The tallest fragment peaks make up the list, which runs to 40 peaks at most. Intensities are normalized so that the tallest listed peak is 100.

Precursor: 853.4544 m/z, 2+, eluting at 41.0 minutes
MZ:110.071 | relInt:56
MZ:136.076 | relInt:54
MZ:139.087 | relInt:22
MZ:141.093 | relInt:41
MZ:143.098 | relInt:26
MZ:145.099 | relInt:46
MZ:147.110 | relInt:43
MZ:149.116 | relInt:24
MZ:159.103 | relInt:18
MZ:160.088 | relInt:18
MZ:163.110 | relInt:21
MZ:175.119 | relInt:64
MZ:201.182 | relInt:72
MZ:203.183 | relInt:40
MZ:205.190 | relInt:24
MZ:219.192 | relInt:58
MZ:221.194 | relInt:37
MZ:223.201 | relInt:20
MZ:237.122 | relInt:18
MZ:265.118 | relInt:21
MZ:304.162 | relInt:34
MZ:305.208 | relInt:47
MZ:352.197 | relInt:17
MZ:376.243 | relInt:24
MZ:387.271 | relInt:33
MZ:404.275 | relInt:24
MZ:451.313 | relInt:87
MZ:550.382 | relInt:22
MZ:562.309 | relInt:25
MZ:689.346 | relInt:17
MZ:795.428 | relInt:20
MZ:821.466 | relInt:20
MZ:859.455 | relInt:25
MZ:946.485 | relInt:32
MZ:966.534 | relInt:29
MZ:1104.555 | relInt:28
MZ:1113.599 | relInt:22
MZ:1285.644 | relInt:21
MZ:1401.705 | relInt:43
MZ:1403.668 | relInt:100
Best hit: [iTRAQ8plex]-FEEVELGQTPPR [possible]
Observed mass: 1704.894 Da
Fragment matches:
y1 175.119
y3-NH3 352.197

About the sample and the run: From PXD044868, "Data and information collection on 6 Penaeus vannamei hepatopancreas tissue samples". Origin (species): Penaeus vannamei. Recorded for this sample: material: hepatopancreas; treatment: white spot syndrome virus infection; time: 12 h post infection. The protein sample was treated with trypsin for digestion. The instrument used was Q Exactive HF.